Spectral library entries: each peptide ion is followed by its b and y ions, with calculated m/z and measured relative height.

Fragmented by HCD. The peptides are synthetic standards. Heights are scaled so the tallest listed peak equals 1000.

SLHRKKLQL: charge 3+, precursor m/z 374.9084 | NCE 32
```
x:132.1019; i:548; annotation:y1
x:201.1234; i:220; annotation:b2
x:260.1605; i:96; annotation:y2
x:311.6928; i:42; annotation:b5 2+
x:338.1823; i:122; annotation:b3
x:373.2445; i:38; annotation:y3
x:375.7403; i:249; annotation:b6 2+
x:393.2714; i:61; annotation:y6 2+
x:432.2823; i:318; annotation:b7 2+
x:461.8009; i:1000; annotation:y7 2+
x:494.2834; i:96; annotation:b4
x:496.3116; i:125; annotation:b8 2+
x:518.3429; i:164; annotation:y8 2+
x:622.3784; i:187; annotation:b5
x:629.4344; i:35; annotation:y5
x:750.4733; i:147; annotation:b6
x:785.5356; i:50; annotation:y6
```

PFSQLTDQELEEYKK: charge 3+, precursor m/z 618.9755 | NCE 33
```
x:147.1128; i:533; annotation:y1
x:245.1284; i:568; annotation:b2
x:275.2078; i:353; annotation:y2
x:284.1605; i:196; annotation:y4 2+
x:332.1605; i:218; annotation:b3
x:405.2238; i:164; annotation:y6 2+
x:438.2711; i:463; annotation:y3
x:460.2191; i:938; annotation:b4
x:469.7451; i:78; annotation:y7 2+
x:533.7744; i:89; annotation:y8 2+
x:567.3137; i:446; annotation:y4
x:573.3031; i:692; annotation:b5
x:591.2878; i:120; annotation:y9 2+
x:641.8117; i:140; annotation:y10 2+
x:674.3508; i:265; annotation:b6
x:696.3563; i:1000; annotation:y5
x:698.3538; i:166; annotation:y11 2+
x:789.3777; i:399; annotation:b7
x:805.8990; i:313; annotation:y13 2+
x:809.4404; i:928; annotation:y6
x:879.4332; i:204; annotation:y14 2+
x:917.4363; i:147; annotation:b8
x:938.4829; i:522; annotation:y7
x:1046.4789; i:212; annotation:b9
x:1066.5415; i:202; annotation:y8
x:1181.5685; i:299; annotation:y9
x:1282.6161; i:340; annotation:y10
x:1395.7002; i:127; annotation:y11
```

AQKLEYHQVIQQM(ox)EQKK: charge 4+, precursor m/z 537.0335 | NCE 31
```
x:110.0708; i:215; annotation:imm(H)
x:147.1128; i:444; annotation:y1
x:200.1030; i:801; annotation:b2
x:202.1368; i:34; annotation:y3 2+
x:275.2078; i:224; annotation:y2
x:328.1979; i:56; annotation:b3
x:333.5067; i:19; annotation:b8 3+
x:340.1758; i:92; annotation:y5 2+
x:366.5294; i:29; annotation:b9 3+
x:383.2095; i:20; annotation:y9 3+
x:403.2664; i:138; annotation:y3
x:404.2051; i:91; annotation:y6 2+
x:435.7271; i:218; annotation:b7 2+
x:441.2820; i:81; annotation:b4
x:446.9103; i:56; annotation:b11 3+
x:468.2344; i:109; annotation:y7 2+
x:471.5820; i:163; annotation:y11 3+
x:489.5965; i:24; annotation:b12 3+
x:499.7563; i:489; annotation:b8 2+
x:524.7764; i:283; annotation:y8 2+
x:525.9365; i:366; annotation:y12 3+
x:532.3090; i:391; annotation:y4
x:538.6083; i:46; annotation:b13 3+
x:549.2905; i:536; annotation:b9 2+
x:568.9506; i:72; annotation:y13 3+
x:570.3246; i:295; annotation:b5
x:574.3106; i:291; annotation:y9 2+
x:605.8326; i:332; annotation:b10 2+
x:606.6453; i:461; annotation:y14 3+
x:638.3399; i:355; annotation:y10 2+
x:649.3436; i:1000; annotation:y15 3+
x:669.8619; i:228; annotation:b11 2+
x:679.3444; i:251; annotation:y5
x:706.8694; i:125; annotation:y11 2+
x:733.3879; i:107; annotation:b6
x:733.8912; i:71; annotation:b12 2+
x:788.4011; i:83; annotation:y12 2+
x:807.4029; i:206; annotation:y6
x:807.4089; i:206; annotation:b13 2+
x:852.9223; i:97; annotation:y13 2+
x:870.4468; i:89; annotation:b7
x:909.4644; i:137; annotation:y14 2+
x:935.4615; i:140; annotation:y7
x:1048.5455; i:83; annotation:y8
x:1147.6140; i:36; annotation:y9
```